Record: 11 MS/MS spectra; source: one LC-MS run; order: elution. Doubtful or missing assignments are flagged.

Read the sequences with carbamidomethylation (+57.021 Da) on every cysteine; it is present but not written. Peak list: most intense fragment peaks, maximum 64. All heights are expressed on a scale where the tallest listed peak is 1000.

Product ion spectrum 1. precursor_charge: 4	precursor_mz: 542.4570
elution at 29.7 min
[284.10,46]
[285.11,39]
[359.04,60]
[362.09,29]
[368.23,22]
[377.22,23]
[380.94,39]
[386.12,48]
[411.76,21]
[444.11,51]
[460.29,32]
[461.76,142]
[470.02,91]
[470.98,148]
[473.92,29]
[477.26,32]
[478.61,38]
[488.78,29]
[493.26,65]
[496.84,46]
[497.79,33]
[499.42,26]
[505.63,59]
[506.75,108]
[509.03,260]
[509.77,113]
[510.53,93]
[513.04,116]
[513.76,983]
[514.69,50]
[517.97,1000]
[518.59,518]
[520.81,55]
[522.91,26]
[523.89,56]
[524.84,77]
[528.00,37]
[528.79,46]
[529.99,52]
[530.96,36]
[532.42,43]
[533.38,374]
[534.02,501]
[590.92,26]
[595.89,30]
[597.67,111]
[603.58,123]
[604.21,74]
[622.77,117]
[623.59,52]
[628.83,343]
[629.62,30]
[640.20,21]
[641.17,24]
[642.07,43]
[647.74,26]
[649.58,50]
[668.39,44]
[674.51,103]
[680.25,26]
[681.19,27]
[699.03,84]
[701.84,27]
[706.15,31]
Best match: KDDSHS[Phospho]AEDSEDEKDDHK, probability 0.40; alternatively KDDS[Phospho]HSAEDSEDEKDDHK, probability 0.35; alternatively KDDSHSAEDS[Phospho]EDEKDDHK, probability 0.20
The site of the modification is ambiguous.
Fragment assignments for the first candidate: y2 +HK at 284.10 | y15^3 at 603.58 | b9^2 at 533.38 | b12^2 +SED at 699.03 | b16^3 at 628.83 | precursor-H3PO4^4 at 517.97

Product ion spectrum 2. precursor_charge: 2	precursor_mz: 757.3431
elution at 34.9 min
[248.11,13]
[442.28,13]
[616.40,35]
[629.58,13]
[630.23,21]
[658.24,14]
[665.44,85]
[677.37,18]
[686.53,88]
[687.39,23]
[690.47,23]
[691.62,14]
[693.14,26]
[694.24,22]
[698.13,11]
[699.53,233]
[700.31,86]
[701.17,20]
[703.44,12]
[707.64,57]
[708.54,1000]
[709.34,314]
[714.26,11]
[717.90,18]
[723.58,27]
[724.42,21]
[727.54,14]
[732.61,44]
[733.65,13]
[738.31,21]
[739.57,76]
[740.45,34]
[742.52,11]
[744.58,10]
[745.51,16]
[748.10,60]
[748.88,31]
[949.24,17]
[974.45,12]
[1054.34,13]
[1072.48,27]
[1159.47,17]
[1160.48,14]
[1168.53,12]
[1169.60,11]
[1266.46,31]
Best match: SPAVSPSKTS[Phospho]EDTK, probability 0.45; alternatively SPAVSPS[Phospho]KTSEDTK, probability 0.25; alternatively SPAVSPSKT[Phospho]SEDTK, probability 0.20
The site of the modification is ambiguous.
Fragment assignments for the first candidate: y9 at 1072.48 | y12^2 +AVS at 665.44 | b12 at 1266.46 | y9-H3PO4 at 974.45 | y12-H3PO4^2 at 616.40 | b12-H3PO4 at 1168.53 | precursor-H3PO4^2 at 708.54

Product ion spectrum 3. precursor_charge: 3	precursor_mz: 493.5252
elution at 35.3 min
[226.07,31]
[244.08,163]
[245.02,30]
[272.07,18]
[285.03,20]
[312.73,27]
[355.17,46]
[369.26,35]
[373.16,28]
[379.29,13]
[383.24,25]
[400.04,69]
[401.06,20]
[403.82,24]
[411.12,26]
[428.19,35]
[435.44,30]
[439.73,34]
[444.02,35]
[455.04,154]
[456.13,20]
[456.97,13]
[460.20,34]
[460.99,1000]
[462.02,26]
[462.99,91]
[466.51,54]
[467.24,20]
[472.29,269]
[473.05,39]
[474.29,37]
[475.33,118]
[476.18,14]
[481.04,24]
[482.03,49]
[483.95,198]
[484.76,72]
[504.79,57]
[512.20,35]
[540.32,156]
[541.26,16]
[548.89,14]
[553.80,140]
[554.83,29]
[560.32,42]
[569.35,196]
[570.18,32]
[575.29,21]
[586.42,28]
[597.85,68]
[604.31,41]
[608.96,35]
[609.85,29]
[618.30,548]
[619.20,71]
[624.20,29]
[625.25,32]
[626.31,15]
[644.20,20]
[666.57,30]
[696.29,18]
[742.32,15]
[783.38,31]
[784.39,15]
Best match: M[Oxidation]HDSHLS[Phospho]SDEPK, probability 0.95
Error: -0.5 ppm
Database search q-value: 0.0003
Fragment assignments: y2 +PK at 244.08 | y3 +E at 373.16 | y5 +SD at 575.29 | y7^2 +LS[Phospho] at 428.19 | y9^2 +SH at 540.32 | y10^2 +D at 597.85 | b2 +M[Oxidation]H at 285.03 | b3 +D at 400.04 | b5 +SH at 624.20 | b9^2 at 553.80 | b10^2 +E at 618.30 | b7-H3PO4^2 at 403.82 | b9-H3PO4^2 at 504.79 | b10-H3PO4^2 at 569.35 | precursor-H3PO4^3 at 460.99 | b3 M+1 at 401.06

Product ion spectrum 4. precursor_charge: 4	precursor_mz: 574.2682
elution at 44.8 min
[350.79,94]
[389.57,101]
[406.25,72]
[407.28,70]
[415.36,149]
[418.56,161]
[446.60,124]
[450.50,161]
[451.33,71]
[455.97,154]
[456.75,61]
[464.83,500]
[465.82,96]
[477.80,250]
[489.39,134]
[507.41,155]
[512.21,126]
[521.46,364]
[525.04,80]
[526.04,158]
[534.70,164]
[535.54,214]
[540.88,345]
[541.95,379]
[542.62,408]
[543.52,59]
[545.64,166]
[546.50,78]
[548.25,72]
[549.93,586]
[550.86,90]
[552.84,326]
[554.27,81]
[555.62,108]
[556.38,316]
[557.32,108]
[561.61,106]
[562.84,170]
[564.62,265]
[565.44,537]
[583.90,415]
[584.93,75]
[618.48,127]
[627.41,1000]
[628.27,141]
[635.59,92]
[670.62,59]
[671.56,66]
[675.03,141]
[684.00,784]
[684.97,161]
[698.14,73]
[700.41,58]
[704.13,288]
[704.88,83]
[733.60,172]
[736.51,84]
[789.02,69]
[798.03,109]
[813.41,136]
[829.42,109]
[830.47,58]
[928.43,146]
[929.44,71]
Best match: SPERTEEVLSPDGS[Phospho]PSKSPSK, probability 0.75; alternatively SPERTEEVLSPDGSPS[Phospho]KSPSK, probability 0.15; alternatively SPERTEEVLSPDGSPSKS[Phospho]PSK, probability 0.05
The site of the modification is ambiguous.
Fragment assignments for the first candidate: y10^2 at 535.54 | y11^2 +P at 583.90 | y12^2 +S at 627.41 | y13^2 +L at 684.00 | y14^2 +V at 733.60 | y15^2 +E at 798.03 | b6 at 700.41 | b6^2 at 350.79 | b7 +E at 829.42 | b7^2 at 415.36 | b8 +V at 928.43 | b8^2 at 464.83 | b9^2 +L at 521.46 | y15-H2O^2 at 789.02 | b5-NH3 at 554.27 | precursor-H3PO4^4 at 549.93 | b7 M+1 at 830.47 | b8 M+1 at 929.44

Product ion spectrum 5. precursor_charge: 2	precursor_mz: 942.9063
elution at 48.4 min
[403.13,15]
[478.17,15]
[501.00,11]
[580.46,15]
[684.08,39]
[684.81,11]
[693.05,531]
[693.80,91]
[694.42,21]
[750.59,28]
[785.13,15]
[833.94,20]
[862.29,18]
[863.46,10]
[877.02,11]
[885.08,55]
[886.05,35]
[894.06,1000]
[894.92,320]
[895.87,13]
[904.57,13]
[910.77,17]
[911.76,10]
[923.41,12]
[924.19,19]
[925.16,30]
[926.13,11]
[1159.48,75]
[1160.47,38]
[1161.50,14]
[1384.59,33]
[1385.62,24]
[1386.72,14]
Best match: SMS[Phospho]DPKPLSPTADESSR, probability 0.70; alternatively S[Phospho]MSDPKPLSPTADESSR, probability 0.15
The site of the modification is ambiguous.
Fragment assignments for the first candidate: y4 at 478.17 | y11 at 1159.48 | y13 +PK at 1384.59 | y13^2 at 693.05 | y14^2 +D at 750.59 | y15^2 +S[Phospho] at 833.94 | b4-H3PO4 at 403.13 | b9-H3PO4 at 925.16 | precursor-H3PO4^2 at 894.06 | b9-H3PO4 M+1 at 926.13 | y11 M+1 at 1160.47 | y13 M+1 at 1385.62

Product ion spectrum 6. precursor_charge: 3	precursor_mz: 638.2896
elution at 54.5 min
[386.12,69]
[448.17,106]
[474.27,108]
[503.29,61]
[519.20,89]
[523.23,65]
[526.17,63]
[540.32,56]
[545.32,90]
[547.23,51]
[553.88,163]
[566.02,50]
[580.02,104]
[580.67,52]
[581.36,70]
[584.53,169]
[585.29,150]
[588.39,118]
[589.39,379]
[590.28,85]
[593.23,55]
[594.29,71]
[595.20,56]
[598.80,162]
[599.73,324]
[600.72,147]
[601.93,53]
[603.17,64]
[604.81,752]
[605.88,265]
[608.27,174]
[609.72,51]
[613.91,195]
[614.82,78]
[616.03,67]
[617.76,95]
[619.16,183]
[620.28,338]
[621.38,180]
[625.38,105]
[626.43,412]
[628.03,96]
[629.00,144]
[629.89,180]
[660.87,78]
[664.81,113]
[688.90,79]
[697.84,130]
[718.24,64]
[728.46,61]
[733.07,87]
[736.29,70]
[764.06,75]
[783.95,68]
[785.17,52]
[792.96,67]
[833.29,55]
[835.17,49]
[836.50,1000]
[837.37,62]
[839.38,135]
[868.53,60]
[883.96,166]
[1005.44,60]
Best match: [Acetyl]-AQPSS[Phospho]PGGEGPQLGAAGGPR, probability 0.75; alternatively [Acetyl]-AQPS[Phospho]SPGGEGPQLGAAGGPR, probability 0.15
The site of the modification is ambiguous.
Fragment assignments for the first candidate: y4 at 386.12 | y15^2 at 660.87 | y18^2 +PSS[Phospho] at 836.50 | b5 at 593.23 | b12^2 at 608.27 | b13^2 +L at 664.81 | b17^2 at 792.96

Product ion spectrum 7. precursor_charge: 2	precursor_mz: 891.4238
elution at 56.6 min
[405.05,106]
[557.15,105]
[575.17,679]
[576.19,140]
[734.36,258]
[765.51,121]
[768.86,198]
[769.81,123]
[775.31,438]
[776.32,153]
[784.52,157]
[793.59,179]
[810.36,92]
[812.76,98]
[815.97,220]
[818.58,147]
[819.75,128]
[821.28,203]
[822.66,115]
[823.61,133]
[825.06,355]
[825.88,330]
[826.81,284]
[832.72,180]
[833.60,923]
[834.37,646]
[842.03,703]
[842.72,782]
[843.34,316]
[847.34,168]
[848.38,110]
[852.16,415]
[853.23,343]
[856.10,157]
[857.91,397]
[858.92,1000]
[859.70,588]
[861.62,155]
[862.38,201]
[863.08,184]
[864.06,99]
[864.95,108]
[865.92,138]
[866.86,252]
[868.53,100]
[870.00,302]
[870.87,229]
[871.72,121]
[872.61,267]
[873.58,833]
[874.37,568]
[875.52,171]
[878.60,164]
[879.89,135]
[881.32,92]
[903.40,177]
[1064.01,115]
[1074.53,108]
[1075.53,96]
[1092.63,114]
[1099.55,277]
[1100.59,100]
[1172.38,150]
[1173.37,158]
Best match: QSVGSGS[Phospho]PVQTVGLETR, probability 0.55; alternatively QSVGS[Phospho]GSPVQTVGLETR, probability 0.25; alternatively QS[Phospho]VGSGSPVQTVGLETR, probability 0.05
The site of the modification is ambiguous.
Fragment assignments for the first candidate: y3 +ETR at 405.05 | y5 +GL at 575.17 | y7 +TV at 775.31 | y8 +Q at 903.40 | y10 +PV at 1099.55 | y14^2 at 734.36 | precursor-H3PO4^2 at 842.72 | y5 M+1 at 576.19 | y7 M+1 at 776.32 | y10 M+1 at 1100.59

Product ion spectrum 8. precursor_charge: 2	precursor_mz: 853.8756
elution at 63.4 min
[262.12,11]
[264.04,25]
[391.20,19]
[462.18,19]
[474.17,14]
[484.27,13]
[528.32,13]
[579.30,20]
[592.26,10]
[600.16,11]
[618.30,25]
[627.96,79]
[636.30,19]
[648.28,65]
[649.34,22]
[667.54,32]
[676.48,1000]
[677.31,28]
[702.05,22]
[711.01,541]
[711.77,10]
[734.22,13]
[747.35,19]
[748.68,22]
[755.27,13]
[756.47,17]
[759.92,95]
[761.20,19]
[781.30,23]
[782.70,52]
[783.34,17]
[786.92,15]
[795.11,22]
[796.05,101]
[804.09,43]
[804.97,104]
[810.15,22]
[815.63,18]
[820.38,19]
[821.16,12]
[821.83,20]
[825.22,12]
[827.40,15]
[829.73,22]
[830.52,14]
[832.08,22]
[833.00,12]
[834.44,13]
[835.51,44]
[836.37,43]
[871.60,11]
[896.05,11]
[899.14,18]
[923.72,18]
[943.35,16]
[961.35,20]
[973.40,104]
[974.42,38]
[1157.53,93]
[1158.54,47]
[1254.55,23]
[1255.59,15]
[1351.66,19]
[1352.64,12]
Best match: STS[Phospho]PPPSPEVWAESR, probability 0.98
Error: +1.0 ppm
Fragment assignments: y5 at 648.28 | y8 +PEV at 973.40 | y10 +PS at 1157.53 | y11 +P at 1254.55 | y11^2 at 627.96 | y12^2 +P at 676.48 | y13^2 +S[Phospho] at 759.92 | y13-H3PO4^2 at 711.01 | b7-H3PO4 at 636.30 | b10-H3PO4 at 961.35 | precursor-H3PO4^2 at 804.97 | y5 M+1 at 649.34 | y8 M+1 at 974.42 | y10 M+1 at 1158.54 | y11 M+1 at 1255.59

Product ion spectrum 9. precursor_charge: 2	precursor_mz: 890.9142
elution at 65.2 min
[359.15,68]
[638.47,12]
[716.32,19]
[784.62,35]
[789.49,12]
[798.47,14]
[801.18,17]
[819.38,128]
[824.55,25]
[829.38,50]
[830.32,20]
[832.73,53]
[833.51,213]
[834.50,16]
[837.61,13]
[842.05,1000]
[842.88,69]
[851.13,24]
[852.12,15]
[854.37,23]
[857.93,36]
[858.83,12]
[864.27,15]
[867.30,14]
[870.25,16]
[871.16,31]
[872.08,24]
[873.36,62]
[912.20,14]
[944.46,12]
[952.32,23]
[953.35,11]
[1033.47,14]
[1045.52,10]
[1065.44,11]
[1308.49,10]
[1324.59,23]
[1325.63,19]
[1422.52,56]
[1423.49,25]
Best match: DALRS[Phospho]LTDLNQDPSR, probability 0.98
Error: -0.8 ppm
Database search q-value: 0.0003
Fragment assignments: y3 +PSR at 359.15 | y6 +NQD at 716.32 | y7 +L at 829.38 | y14^2 at 833.51 | b8 at 952.32 | b9 +L at 1065.44 | b12 +NQD at 1422.52 | y14-H3PO4^2 at 784.62 | y14-H2O^2 at 824.55 | b7-H2O at 819.38 | b8-H3PO4 at 854.37 | b12-H3PO4 at 1324.59 | precursor-H3PO4^2 at 842.05 | y7 M+1 at 830.32 | b8 M+1 at 953.35 | b12 M+1 at 1423.49

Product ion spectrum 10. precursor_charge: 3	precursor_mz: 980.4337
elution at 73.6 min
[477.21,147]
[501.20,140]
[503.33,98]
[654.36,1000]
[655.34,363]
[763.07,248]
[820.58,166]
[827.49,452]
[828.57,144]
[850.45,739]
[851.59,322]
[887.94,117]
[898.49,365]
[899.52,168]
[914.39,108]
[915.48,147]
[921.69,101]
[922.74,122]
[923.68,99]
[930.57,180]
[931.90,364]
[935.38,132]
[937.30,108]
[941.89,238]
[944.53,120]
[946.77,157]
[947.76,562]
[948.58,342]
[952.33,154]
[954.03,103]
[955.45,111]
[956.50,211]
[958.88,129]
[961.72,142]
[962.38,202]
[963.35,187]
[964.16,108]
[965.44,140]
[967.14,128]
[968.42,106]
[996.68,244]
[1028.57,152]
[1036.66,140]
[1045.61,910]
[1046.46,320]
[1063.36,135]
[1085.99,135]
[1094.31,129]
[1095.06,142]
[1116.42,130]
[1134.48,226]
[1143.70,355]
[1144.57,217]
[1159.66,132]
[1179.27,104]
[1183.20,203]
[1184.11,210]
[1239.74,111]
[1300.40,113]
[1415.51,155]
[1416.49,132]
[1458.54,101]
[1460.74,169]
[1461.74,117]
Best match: TYET[Phospho]PPPS[Phospho]PGLDPTFSNQPVPPDAVR, probability 0.60; alternatively T[Phospho]YETPPPS[Phospho]PGLDPTFSNQPVPPDAVR, probability 0.20; alternatively TY[Phospho]ETPPPS[Phospho]PGLDPTFSNQPVPPDAVR, probability 0.05
The site of the modification is ambiguous.
Fragment assignments for the first candidate: y6 at 654.36 | y8 +PV at 850.45 | y14^2 at 763.07 | y15^2 +D at 820.58 | y18^2 +PGL at 954.03 | b11 at 1300.40 | b12 +D at 1415.51 | b18^2 at 1045.61 | b20^2 +PV at 1143.70 | b4-H3PO4 at 477.21 | b8-H3PO4 at 935.38 | b16-H2O^2 at 915.48 | b18-H3PO4^2 at 996.68 | b19^2 or b20-H3PO4^2 at 1094.31 | y22^2 or b21-H2O^2 at 1183.20 | precursor-H3PO4^3 at 947.76 | y6 M+1 at 655.34 | y8 M+1 at 851.59 | b12 M+1 at 1416.49

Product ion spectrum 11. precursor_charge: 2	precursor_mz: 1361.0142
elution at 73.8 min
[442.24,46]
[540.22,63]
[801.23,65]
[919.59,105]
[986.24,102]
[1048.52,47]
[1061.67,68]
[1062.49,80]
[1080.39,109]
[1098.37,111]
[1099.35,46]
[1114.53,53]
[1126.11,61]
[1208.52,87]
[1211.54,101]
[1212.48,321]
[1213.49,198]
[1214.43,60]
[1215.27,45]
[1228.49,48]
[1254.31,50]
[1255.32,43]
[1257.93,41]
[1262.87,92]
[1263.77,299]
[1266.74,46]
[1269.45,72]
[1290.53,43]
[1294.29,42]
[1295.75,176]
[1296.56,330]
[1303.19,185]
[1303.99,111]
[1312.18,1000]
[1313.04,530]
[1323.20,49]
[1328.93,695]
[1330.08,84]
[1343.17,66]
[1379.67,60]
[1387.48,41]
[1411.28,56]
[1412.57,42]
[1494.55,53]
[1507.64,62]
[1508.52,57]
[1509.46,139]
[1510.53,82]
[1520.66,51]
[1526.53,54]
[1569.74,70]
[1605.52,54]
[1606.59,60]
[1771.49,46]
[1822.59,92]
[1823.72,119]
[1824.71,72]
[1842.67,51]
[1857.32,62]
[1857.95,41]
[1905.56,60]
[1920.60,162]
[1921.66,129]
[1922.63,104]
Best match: SSCSEYSPSIES[Phospho]DPEGFEIS[Phospho]PEK, probability 0.85
Error: +0.5 ppm
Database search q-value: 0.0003
Fragment assignments: y4 at 540.22 | y8 at 986.24 | y10 +PE at 1212.48 | y12 +S[Phospho]D at 1494.55 | y15 +SIE at 1823.72 | y16 +P at 1920.60 | b7 at 801.23 | b10 +PSI at 1098.37 | b13 +ES[Phospho]D at 1509.46 | y4-H3PO4 at 442.24 | y10-H3PO4 at 1114.53 | y13-H2O at 1605.52 | y16-H3PO4 at 1822.59 | b10-H2O at 1080.39 | b12-H3PO4 at 1296.56 | b14-H3PO4 at 1508.52 | precursor-H3PO4^2 at 1312.18 | b10 M+1 at 1099.35 | y10 M+1 at 1213.49 | b13 M+1 at 1510.53 | y15 M+1 at 1824.71

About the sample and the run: This sample is of Mus musculus origin. Hippocampus lysed in 2% SDS with protease/phosphatase inhibitors, FASP digestion with LysC/trypsin, C18 desalting, TiO2 phosphopeptide enrichment; 300 ng injected, randomized; NanoAcquity UPLC with Orbitrap Elite LC-MS/MS. The sample was digested using trypsin. Spectra were recorded on LTQ Orbitrap Elite using CID fragmentation. The fragment scans are low resolution (about ±0.5 m/z).